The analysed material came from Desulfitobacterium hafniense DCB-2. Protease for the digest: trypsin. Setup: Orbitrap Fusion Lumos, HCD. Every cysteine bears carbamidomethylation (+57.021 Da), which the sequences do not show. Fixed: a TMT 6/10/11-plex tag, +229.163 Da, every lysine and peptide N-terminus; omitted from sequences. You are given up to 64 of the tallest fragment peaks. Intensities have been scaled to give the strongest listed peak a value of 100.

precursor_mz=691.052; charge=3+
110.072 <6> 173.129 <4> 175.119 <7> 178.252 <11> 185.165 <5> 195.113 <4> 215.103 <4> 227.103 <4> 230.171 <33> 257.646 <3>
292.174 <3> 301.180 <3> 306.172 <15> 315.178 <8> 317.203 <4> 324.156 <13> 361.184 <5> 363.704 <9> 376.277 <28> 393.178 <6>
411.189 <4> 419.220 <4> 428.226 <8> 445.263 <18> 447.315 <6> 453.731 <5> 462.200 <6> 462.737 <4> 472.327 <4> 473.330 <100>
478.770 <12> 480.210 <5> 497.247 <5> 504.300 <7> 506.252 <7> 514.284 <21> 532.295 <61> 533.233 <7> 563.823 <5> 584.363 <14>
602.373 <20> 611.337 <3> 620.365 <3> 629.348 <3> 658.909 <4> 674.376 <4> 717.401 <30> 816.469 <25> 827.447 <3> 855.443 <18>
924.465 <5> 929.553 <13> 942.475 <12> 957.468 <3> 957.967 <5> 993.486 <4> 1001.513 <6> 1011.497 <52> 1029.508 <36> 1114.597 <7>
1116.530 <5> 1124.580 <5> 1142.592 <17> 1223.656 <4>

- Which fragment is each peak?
  y(1) (376.28), y(2) (473.33), y(3) (602.37), y(4) (717.40), y(5) (816.47), y(6) (929.55), b(1) (317.20), b(2) (445.26), b(3) (532.30), b(4) (629.35), b(6) (855.44), b(7) (942.48), b(8) (1029.51), b(9) (1142.59), y(3)-H2O (584.36), b(3)-H2O (514.28), b(4)-H2O (611.34), b(7)-H2O (924.47), b(8)-H2O (1011.50), b(9)-H2O (1124.58), a(3) (504.30), a(6) (827.45), a(8) (1001.51), a(9) (1114.60), internal-PP (195.11), internal-VD (215.10), internal-PE (227.10), internal-PPE (324.16), internal-SPPE (411.19), intact tag (230.17)

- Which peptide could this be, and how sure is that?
  SQSPPESSIIVDEPK [high, 99%]

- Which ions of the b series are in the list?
  b1, b2, b3, b4, b6, b7, b8 and b9.

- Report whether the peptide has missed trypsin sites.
  The peptide contains none.

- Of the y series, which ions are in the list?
  y1, y2, y3, y4, y5 and y6.